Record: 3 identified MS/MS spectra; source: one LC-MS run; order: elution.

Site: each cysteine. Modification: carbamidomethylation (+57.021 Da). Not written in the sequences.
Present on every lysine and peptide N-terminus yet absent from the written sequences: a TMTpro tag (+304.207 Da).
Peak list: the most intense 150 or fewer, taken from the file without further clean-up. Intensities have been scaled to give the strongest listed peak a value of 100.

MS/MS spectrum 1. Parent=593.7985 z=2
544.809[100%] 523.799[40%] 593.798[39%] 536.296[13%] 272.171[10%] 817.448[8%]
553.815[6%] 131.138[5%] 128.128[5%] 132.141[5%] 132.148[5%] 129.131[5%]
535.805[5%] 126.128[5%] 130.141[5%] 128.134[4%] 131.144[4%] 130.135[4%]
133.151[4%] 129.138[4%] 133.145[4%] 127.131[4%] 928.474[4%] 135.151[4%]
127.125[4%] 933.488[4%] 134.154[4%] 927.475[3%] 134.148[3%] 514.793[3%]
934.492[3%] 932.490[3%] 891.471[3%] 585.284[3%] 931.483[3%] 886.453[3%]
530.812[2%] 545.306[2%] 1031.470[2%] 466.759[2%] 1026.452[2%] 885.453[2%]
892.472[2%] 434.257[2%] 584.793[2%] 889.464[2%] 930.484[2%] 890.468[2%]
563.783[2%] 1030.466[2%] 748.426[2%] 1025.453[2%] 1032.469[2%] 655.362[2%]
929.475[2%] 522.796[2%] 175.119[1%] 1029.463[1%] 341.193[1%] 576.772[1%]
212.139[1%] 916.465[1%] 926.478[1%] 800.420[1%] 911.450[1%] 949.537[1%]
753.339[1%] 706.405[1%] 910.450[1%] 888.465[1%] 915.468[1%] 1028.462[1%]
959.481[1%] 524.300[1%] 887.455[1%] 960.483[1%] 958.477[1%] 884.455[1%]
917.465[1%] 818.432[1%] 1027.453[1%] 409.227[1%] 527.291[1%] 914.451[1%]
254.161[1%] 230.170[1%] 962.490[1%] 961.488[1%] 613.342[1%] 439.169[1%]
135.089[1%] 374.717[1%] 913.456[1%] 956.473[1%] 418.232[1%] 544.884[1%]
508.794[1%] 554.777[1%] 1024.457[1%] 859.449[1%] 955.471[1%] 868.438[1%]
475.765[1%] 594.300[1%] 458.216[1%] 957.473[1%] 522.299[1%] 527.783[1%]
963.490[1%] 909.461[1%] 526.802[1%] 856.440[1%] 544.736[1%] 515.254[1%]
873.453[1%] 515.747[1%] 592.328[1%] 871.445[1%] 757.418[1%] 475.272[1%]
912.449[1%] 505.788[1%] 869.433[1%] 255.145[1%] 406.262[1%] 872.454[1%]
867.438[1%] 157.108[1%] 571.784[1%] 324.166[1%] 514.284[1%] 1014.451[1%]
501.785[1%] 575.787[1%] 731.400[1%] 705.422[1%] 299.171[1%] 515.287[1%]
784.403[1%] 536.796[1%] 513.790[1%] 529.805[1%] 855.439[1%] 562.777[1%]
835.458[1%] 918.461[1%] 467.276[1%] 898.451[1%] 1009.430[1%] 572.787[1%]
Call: EGTRS(+79.97)PR [confident, 99%]
PTMs: phosphorylation on S5; Chemical formula: C39[13C]7H81N14[15N]2O18P; Intensity explained: 60%; Species: Homo sapiens; Stretches of unproven order: G2-R4
Ion assignments: 126.128 is reporter ion | 127.125 is reporter ion | 127.131 is reporter ion | 128.128 is reporter ion | 128.134 is reporter ion | 129.131 is reporter ion | 129.138 is reporter ion | 130.135 is reporter ion | 130.141 is reporter ion | 131.138 is reporter ion | 131.144 is reporter ion | 132.141 is reporter ion | 132.148 is reporter ion | 133.145 is reporter ion | 133.151 is reporter ion | 134.148 is reporter ion | 134.154 is reporter ion | 135.151 is reporter ion | 157.108 is y1-H2O | 175.119 is y1 | 254.161 is y2-H2O | 255.145 is y2-NH3 | 272.171 is y2 | 341.193 is y3-H3PO4 | 374.717 is b4(2+) | 406.262 is a1 | 409.227 is b5-H3PO4(2+) | 434.257 is b1 | 439.169 is y3 | 458.216 is b5(2+) | 544.809 is prec-H3PO4(2+) | 545.306 is prec-H3PO4(2+) 13C | 584.793 is prec-H2O(2+) | 585.284 is prec-NH3(2+) | 593.798 is prec(2+) | 594.300 is prec(2+) 13C | 655.362 is y6-H3PO4 | 731.400 is b4-NH3 | 748.426 is b4 | 753.339 is y6 | 817.448 is b5-H3PO4

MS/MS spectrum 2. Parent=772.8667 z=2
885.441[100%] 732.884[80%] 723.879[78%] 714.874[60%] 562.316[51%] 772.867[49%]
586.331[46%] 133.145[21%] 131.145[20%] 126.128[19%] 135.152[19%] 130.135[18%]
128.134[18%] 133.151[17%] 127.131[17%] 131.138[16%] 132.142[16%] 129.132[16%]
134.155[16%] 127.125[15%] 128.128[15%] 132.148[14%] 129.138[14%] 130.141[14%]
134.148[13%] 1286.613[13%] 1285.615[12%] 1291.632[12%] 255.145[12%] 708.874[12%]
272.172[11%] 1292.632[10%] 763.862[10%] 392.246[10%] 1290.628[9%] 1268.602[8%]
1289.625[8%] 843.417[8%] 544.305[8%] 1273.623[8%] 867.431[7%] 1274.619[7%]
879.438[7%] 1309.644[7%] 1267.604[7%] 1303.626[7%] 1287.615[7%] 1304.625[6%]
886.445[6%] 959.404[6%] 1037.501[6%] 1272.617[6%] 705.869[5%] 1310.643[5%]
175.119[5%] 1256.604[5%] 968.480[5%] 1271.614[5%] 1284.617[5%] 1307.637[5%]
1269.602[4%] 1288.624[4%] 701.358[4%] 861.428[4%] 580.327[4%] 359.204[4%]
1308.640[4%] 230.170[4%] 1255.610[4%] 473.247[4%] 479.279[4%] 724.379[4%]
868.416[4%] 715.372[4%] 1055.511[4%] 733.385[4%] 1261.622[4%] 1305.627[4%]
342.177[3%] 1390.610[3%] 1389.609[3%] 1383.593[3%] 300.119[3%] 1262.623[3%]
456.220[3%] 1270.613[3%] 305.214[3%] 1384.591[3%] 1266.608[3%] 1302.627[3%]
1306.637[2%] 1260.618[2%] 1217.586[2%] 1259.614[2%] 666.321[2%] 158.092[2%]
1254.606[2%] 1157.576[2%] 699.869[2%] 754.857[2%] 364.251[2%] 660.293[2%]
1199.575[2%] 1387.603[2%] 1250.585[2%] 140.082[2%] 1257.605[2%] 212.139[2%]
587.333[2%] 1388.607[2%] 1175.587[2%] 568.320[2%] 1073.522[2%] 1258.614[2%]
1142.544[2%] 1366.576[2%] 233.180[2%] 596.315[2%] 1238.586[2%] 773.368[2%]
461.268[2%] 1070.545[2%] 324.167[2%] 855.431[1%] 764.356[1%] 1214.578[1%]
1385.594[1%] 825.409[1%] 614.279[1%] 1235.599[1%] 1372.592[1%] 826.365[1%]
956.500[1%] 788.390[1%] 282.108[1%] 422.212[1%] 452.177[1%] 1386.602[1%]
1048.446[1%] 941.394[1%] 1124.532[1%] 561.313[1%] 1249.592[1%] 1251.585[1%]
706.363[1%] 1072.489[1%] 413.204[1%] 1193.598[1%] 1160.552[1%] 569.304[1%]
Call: SST(+79.97)PSDINSPR [confident, 99%]
PTMs: phosphorylation on T3; Chemical formula: C54[13C]7H103N16[15N]2O26P; Intensity explained: 62%; Species: Homo sapiens; Stretches of unproven order: none
Ion assignments: 126.128 is reporter ion | 127.125 is reporter ion | 127.131 is reporter ion | 128.128 is reporter ion | 128.134 is reporter ion | 129.132 is reporter ion | 129.138 is reporter ion | 130.135 is reporter ion | 130.141 is reporter ion | 131.138 is reporter ion | 131.145 is reporter ion | 132.142 is reporter ion | 132.148 is reporter ion | 133.145 is reporter ion | 133.151 is reporter ion | 134.148 is reporter ion | 134.155 is reporter ion | 135.152 is reporter ion | 158.092 is y1-NH3 | 175.119 is y1 | 255.145 is y2-NH3 | 272.172 is y2 | 282.108 is internal PSD-H2O | 300.119 is internal PSD | 305.214 is intact tag | 342.177 is y3-NH3 | 359.204 is y3 | 364.251 is a1 | 392.246 is b1 | 413.204 is internal PSDI | 456.220 is y4-NH3 | 461.268 is b2-H2O | 473.247 is y4 | 479.279 is b2 | 562.316 is b3-H3PO4 | 568.320 is y5-H2O | 569.304 is y5-NH3 | 586.331 is y5 | 587.333 is y5 13C | 614.279 is internal PSDINS | 660.293 is b3 | 701.358 is y6 | 723.879 is prec-H3PO4(2+) | 724.379 is prec-H3PO4(2+) 13C | 763.862 is prec-H2O(2+) | 772.867 is prec(2+) | 773.368 is prec(2+) 13C | 788.390 is y7 | 826.365 is b5-H2O | 861.428 is b6-H3PO4 | 867.431 is y8-H2O | 868.416 is y8-NH3 | 885.441 is y8 | 886.445 is y8 13C | 941.394 is b6-H2O | 959.404 is b6 | 968.480 is y9-H3PO4 | 1048.446 is y9-H2O | 1055.511 is y10-H3PO4 | 1072.489 is b7 | 1175.587 is b9-H3PO4

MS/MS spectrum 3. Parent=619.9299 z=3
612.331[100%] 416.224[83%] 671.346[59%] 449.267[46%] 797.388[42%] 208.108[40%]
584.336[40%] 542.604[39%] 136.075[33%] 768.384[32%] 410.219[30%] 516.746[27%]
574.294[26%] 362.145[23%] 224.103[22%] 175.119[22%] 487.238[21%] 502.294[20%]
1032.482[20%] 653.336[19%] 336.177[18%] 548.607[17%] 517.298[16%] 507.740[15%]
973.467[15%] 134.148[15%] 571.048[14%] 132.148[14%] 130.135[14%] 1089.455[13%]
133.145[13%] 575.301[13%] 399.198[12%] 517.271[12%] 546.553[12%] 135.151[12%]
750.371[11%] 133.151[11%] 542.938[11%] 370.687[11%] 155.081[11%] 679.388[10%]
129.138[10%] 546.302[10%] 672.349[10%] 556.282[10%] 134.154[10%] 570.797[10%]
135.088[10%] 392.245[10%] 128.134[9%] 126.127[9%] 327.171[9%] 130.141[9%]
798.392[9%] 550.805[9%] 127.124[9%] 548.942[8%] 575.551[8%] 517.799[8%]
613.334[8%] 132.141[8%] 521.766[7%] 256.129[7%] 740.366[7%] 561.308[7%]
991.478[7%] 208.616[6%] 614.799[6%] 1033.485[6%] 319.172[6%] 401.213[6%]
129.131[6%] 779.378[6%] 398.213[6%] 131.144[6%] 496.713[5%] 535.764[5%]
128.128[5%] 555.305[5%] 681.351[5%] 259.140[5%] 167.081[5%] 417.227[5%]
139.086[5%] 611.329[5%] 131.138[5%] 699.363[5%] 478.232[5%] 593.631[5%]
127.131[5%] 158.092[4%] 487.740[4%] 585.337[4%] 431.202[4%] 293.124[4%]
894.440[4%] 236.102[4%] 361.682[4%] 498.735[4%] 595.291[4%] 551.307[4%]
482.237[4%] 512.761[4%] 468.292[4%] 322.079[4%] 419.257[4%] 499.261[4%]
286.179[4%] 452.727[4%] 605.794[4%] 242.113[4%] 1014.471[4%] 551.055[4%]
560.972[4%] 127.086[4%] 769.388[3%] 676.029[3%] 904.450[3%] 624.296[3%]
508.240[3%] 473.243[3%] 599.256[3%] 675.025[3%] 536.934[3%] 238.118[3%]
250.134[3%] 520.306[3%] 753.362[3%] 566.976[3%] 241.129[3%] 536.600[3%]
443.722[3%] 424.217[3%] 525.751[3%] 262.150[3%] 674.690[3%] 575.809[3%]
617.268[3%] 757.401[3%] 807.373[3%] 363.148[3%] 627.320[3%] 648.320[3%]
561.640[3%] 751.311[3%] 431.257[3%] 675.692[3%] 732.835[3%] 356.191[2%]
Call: SGYSS(+79.97)PGS(+79.97)PGTPGSR [confident, 98%]
PTMs: phosphorylation on S5 and phosphorylation on S8; Chemical formula: C65[13C]7H115N19[15N]2O32P2; Intensity explained: 59%; Species: Homo sapiens; Stretches of unproven order: P6-S8
Ion assignments: 126.127 is reporter ion | 127.086 is internal PG-CO | 127.124 is reporter ion | 127.131 is reporter ion | 128.128 is reporter ion | 128.134 is reporter ion | 129.131 is reporter ion | 129.138 is reporter ion | 130.135 is reporter ion | 130.141 is reporter ion | 131.138 is reporter ion | 131.144 is reporter ion | 132.141 is reporter ion | 132.148 is reporter ion | 133.145 is reporter ion | 133.151 is reporter ion | 134.148 is reporter ion | 134.154 is reporter ion | 135.151 is reporter ion | 136.075 is Imm-Y | 155.081 is internal PG | 158.092 is y1-NH3 | 175.119 is y1 | 208.616 is y4(2+) | 224.103 is internal PGS-H2O | 238.118 is internal PGT-H2O | 242.113 is internal PGS | 250.134 is y5-H2O(2+) | 256.129 is internal PGT | 259.140 is y5(2+) | 262.150 is y2 | 319.172 is y3 | 322.079 is internal S(+79.97)PG | 327.171 is y7-H2O(2+) | 336.177 is y7(2+) | 370.687 is y8-H3PO4(2+) | 392.245 is b1 | 398.213 is y4-H2O | 399.198 is y4-NH3 | 416.224 is y4 | 417.227 is y4 13C | 431.257 is b2-H2O | 449.267 is b2 | 496.713 is y10(2+) | 499.261 is y5-H2O | 517.271 is y5 | 556.282 is y6-H2O | 574.294 is y6 | 575.301 is y6 13C | 584.336 is a3 | 585.337 is a3 13C | 612.331 is b3 | 613.334 is b3 13C | 653.336 is y7-H2O | 671.346 is y7 | 672.349 is y7 13C | 681.351 is b4-H2O | 699.363 is b4 | 740.366 is y8-H3PO4 | 768.384 is b5-H3PO4 | 769.388 is b5-H3PO4 13C | 797.388 is y9-H3PO4 | 798.392 is y9-H3PO4 13C | 894.440 is y10-H3PO4 | 1089.455 is b8-H3PO4

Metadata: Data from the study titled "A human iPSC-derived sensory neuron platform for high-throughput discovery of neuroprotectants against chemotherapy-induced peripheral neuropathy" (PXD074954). Origin (species): Homo sapiens. SDS lysis, reduction/alkylation, methanol/chloroform precipitation, Lys-C/trypsin digestion, Fe-NTA phosphopeptide enrichment, TMTpro 18plex labelling, high-pH reversed-phase fractionation into 24 fractions, LC-MS/MS on Orbitrap Ascend. Protein digestion was performed with trypsin. Setup: Orbitrap Ascend, HCD.